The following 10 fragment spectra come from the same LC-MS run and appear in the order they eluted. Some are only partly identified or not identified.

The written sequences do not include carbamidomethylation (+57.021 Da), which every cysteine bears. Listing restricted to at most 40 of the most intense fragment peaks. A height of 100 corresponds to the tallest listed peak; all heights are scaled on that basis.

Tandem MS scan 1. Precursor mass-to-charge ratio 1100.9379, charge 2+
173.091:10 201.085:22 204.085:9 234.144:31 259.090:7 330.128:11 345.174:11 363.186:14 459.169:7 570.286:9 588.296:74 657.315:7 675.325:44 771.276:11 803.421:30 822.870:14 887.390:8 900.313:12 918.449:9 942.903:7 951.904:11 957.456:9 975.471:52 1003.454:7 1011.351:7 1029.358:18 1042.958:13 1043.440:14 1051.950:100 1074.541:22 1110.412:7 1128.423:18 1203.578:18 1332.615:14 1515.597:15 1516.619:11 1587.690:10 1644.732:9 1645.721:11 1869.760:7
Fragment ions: 234.14 is y2 +SK, 363.19 is y3 +E, 588.30 is y5 +PQ, 675.33 is y6 +S, 803.42 is y7 +K, 918.45 is y8 +D, 975.47 is y9 +G, 1074.54 is y10 +V, 1203.58 is y11 +E, 1332.62 is y12 +E, 201.09 is b2 +AE, 330.13 is b3 +E, 459.17 is b4 +E, 345.17 is y3-H2O, 570.29 is y5-H2O, 657.32 is y6-H2O, 957.46 is y9-H2O, 1587.69 is y15-H3PO4, 1644.73 is y16-H3PO4, 822.87 is y16-H3PO4^2+, 887.39 is y17-H3PO4^2+, 951.90 is y18-H3PO4^2+, 771.28 is b8-H3PO4, 900.31 is b9-H3PO4, 1029.36 is b10-H3PO4, 1128.42 is b11-H3PO4, 1515.60 is b15-H3PO4, 1869.76 is b18-H3PO4, 173.09 is a2, 1051.95 is precursor-H3PO4^2+, 259.09 is internal EE, 1645.72 is y16-H3PO4 iso1
Leading candidate: AEEEGGS[Phospho]EEEVGDKSPQESK (0.99)
Matched intensity: 90%
Neutral mass: 2199.861 Da

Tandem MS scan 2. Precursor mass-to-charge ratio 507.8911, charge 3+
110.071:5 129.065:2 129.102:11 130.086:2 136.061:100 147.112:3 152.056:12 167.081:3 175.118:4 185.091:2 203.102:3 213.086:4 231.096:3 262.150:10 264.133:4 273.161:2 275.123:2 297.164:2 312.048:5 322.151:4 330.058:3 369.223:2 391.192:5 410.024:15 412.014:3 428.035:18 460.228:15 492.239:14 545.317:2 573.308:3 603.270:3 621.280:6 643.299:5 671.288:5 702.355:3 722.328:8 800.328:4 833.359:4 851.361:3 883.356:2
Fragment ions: 175.12 is y1 +R, 262.15 is y2 +S, 391.19 is y3 +E, 492.24 is y4 +T, 621.28 is y5 +E, 722.33 is y6 +T, 671.29 is b5, 800.33 is b6 +E, 603.27 is y5-H2O, 833.36 is y7-H2O, 297.16 is b3-H3PO4, 460.23 is b4-H3PO4, 573.31 is b5-H3PO4, 702.36 is b6-H3PO4
Leading candidate: ARS[Phospho]YIETETESR (0.99)
Matched intensity: 28%
Neutral mass: 1520.651 Da

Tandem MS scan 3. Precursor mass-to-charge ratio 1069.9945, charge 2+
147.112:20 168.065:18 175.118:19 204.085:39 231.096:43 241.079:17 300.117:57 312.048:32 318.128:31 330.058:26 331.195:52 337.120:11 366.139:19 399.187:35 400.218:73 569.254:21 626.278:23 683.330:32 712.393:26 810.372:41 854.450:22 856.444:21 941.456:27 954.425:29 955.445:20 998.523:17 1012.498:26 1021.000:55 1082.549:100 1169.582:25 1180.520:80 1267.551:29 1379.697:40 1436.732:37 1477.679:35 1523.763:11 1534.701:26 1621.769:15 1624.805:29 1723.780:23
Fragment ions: 147.11 is y1 +K, 331.20 is y3 +PS, 810.37 is y7, 954.43 is y9 +GS, 1180.52 is y11 +PE, 1267.55 is y12 +S, 1477.68 is y14 +PL, 1534.70 is y15 +G, 231.10 is b2 +TE, 318.13 is b3 +S, 400.22 is y4-H3PO4, 712.39 is y7-H3PO4, 856.44 is y9-H3PO4, 1082.55 is y11-H3PO4, 1169.58 is y12-H3PO4, 1379.70 is y14-H3PO4, 1436.73 is y15-H3PO4, 1523.76 is y16-H3PO4, 1624.81 is y17-H3PO4, 300.12 is b3-H2O, 399.19 is b4-H2O, 941.46 is b10-H2O, 1021.00 is precursor-H3PO4^2+
Leading candidate: TESVTSGPLSPEGSPSKS[Phospho]PSK (0.98)
Matched intensity: 71%
Neutral mass: 2137.974 Da

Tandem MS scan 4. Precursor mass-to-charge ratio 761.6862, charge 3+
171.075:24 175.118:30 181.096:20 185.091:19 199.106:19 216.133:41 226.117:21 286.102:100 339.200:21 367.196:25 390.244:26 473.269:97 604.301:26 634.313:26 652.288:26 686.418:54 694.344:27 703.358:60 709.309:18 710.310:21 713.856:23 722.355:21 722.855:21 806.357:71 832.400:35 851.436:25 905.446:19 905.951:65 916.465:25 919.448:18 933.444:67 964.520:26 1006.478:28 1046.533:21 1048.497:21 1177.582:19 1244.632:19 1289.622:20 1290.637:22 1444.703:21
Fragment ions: 473.27 is y4, 703.36 is y6 +TE, 832.40 is y7 +E, 933.44 is y8 +T, 1046.53 is y9 +L, 1244.63 is y11 +PT
Leading candidate: ETST[Phospho]PSVQEPTLTETEPQTK (0.40); ETSTPS[Phospho]VQEPTLTETEPQTK (0.20); ETS[Phospho]TPSVQEPTLTETEPQTK (0.15); ET[Phospho]STPSVQEPTLTETEPQTK (0.10)
These differ only in where the modification sits.
Neutral mass: 2282.037 Da

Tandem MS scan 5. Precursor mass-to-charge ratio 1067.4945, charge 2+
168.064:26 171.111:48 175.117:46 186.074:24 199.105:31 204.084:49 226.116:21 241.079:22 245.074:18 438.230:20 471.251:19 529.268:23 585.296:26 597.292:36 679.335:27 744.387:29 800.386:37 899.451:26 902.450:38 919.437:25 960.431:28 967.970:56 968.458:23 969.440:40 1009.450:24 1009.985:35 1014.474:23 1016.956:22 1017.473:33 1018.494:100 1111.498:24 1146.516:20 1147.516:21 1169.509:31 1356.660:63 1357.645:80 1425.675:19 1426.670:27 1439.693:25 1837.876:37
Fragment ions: 438.23 is y4, 585.30 is y5 +F, 800.39 is y7 +SQ, 899.45 is y8 +V, 1014.47 is y9 +D, 1439.69 is y13, 471.25 is b5, 597.29 is b7-H3PO4, 1018.49 is precursor-H3PO4^2+
Leading candidate: KLGGDGS[Phospho]PTQVDVSQFGSFK (0.90)
Matched intensity: 24%
Neutral mass: 2132.974 Da

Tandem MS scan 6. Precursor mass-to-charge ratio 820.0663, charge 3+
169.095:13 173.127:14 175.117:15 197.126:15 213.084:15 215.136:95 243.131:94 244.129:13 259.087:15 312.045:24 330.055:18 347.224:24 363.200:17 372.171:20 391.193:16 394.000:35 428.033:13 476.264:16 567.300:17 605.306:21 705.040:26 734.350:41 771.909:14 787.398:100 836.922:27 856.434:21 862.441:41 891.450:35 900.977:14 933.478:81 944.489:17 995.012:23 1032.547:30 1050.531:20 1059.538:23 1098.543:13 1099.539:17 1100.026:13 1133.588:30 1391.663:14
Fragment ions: 347.22 is y3 +SLK, 476.26 is y4 +E, 605.31 is y5 +E, 734.35 is y6 +E, 862.44 is y7 +K, 933.48 is y8 +A, 1032.55 is y9 +V, 1133.59 is y10 +T, 567.30 is y10^2+, 1391.66 is y12 +EE, 243.13 is b2 +LE, 372.17 is b3 +E, 836.92 is y15-H3PO4^2+, 900.98 is y16-H3PO4^2+, 944.49 is y17-H3PO4^2+, 995.01 is y18-H3PO4^2+, 1059.54 is y19-H3PO4^2+, 856.43 is b8-H3PO4, 1098.54 is b10-H3PO4, 215.14 is a2, 787.40 is precursor-H3PO4^3+, 259.09 is internal EE, 1099.54 is b10-H3PO4 iso1
Leading candidate: LEETSKVS[Phospho]IEETVAKEEESLK (0.98)
Matched intensity: 72%
Neutral mass: 2457.177 Da

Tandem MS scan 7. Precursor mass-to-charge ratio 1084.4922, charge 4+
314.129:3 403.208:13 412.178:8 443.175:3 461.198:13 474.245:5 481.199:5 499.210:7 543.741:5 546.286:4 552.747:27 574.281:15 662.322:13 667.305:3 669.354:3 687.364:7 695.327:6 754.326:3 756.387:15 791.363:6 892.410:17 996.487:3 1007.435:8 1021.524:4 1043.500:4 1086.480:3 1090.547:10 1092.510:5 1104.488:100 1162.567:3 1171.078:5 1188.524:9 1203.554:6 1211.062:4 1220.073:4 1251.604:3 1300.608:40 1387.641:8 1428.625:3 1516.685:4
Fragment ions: 403.21 is y3 +PMR, 474.25 is y4 +A, 662.32 is y6 +ST, 791.36 is y7 +E, 892.41 is y8 +T, 1007.44 is y9 +D, 1104.49 is y10 +P, 552.75 is y10^2+, 1203.55 is y11 +V, 1300.61 is y12 +P, 1387.64 is y13 +S, 1516.69 is y14 +E, 461.20 is b4, 574.28 is b5 +I, 687.36 is b6 +I, 1086.48 is y10-H2O, 543.74 is y10-H2O^2+, 669.35 is b6-H2O, 756.39 is b7-H3PO4, 1021.52 is b10-H3PO4, 1188.52 is b11-H3PO4, 1092.51 is b20-H3PO4^2+, 546.29 is a5, 314.13 is internal ESP, 412.18 is internal PGQE, 443.18 is internal PDTE, 499.21 is internal PGQES
Leading candidate: SPFEIIS[Phospho]PPAS[Phospho]PPEMTGQRVPSAPGQESPVPDTESTAPMR (0.75); SPFEIIS[Phospho]PPASPPEMTGQRVPS[Phospho]APGQESPVPDTESTAPMR (0.05); none of these (0.20)
These differ only in where the modification sits.
Neutral mass: 4333.940 Da

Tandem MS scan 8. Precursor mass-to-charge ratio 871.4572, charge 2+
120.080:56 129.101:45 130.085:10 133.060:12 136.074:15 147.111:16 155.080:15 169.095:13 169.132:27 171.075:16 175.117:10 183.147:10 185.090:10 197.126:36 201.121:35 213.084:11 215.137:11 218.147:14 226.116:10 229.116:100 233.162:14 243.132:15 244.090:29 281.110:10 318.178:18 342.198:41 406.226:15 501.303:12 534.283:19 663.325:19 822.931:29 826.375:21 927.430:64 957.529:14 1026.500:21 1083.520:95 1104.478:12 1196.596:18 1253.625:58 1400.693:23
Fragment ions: 147.11 is y1 +K, 218.15 is y2 +A, 406.23 is y4 +TS, 534.28 is y5 +Q, 663.33 is y6 +E, 927.43 is y8 +TY, 1026.50 is y9 +V, 1083.52 is y10 +G, 1196.60 is y11 +L, 1253.63 is y12 +G, 1400.69 is y13 +F, 229.12 is b2 +VE, 342.20 is b3 +L, 129.10 is y1-H2O, 130.09 is y1-NH3, 201.12 is a2, 215.14 is internal EL-CO, 243.13 is internal EL, 318.18 is internal LFG, 120.08 is imm. F, 136.07 is imm. Y
Leading candidate: VELFGLGVTYEQTSAK (0.99)
Matched intensity: 70%
Neutral mass: 1740.900 Da

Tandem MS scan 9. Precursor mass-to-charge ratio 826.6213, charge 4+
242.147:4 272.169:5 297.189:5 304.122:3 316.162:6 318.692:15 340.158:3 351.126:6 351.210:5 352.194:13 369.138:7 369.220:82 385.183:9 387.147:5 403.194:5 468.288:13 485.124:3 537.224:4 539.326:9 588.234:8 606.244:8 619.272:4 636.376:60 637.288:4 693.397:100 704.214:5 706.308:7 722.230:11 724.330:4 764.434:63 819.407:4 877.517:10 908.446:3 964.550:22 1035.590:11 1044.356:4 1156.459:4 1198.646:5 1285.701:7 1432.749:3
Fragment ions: 272.17 is y2 +PR, 369.22 is y3 +P, 468.29 is y4 +V, 539.33 is y5 +A, 636.38 is y6 +P, 318.69 is y6^2+, 693.40 is y7 +G, 764.43 is y8 +A, 877.52 is y9 +L, 964.55 is y10 +S, 1035.59 is y11 +A, 1198.65 is y12 +Y, 1432.75 is y14 +FS, 485.12 is b4, 351.21 is y3-H2O, 352.19 is y3-NH3, 387.15 is b4-H3PO4, 722.23 is b7-H3PO4, 242.15 is internal LQ, 316.16 is internal PAF, 340.16 is internal PQN, 403.19 is internal PAFS, 637.29 is internal PAFSYA
Leading candidate: ETSS[Phospho]PAS[Phospho]PQNLQSDTPAFSYASLAGPAVPPR (0.35); ETSS[Phospho]PASPQNLQSDT[Phospho]PAFSYASLAGPAVPPR (0.15); ETS[Phospho]SPAS[Phospho]PQNLQSDTPAFSYASLAGPAVPPR (0.10); ET[Phospho]SSPAS[Phospho]PQNLQSDTPAFSYASLAGPAVPPR (0.05); none of these (0.35)
These differ only in where the modification sits.
Neutral mass: 3302.456 Da

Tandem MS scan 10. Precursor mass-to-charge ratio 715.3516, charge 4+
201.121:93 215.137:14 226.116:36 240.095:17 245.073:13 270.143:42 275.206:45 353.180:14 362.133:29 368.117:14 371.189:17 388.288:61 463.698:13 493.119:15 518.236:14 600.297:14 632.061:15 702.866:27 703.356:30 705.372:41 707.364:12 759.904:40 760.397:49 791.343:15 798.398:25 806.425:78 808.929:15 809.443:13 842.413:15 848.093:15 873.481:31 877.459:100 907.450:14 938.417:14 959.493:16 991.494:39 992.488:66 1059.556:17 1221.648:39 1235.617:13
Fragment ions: 275.21 is y2 +KK, 388.29 is y3 +I, 705.37 is y6 +SDD, 806.43 is y7 +T, 877.46 is y8 +A, 991.49 is y9 +N, 702.87 is y13^2+, 808.93 is y15^2+ +VL, 201.12 is b2 +SL, 368.12 is b3 +S[Phospho], 270.14 is b3-H3PO4, 371.19 is b4-H3PO4
Leading candidate: SLS[Phospho]TSGESLYHVLGLDKNATSDDIKK (0.55); SLSTSGES[Phospho]LYHVLGLDKNATSDDIKK (0.25); SLSTS[Phospho]GESLYHVLGLDKNATSDDIKK (0.05); none of these (0.15)
These differ only in where the modification sits.
Neutral mass: 2857.377 Da

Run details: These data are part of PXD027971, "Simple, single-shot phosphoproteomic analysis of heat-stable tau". Species in the dataset: Macaca mulatta and Rattus norvegicus. The proteins were cleaved with trypsin. Data acquired on Q Exactive.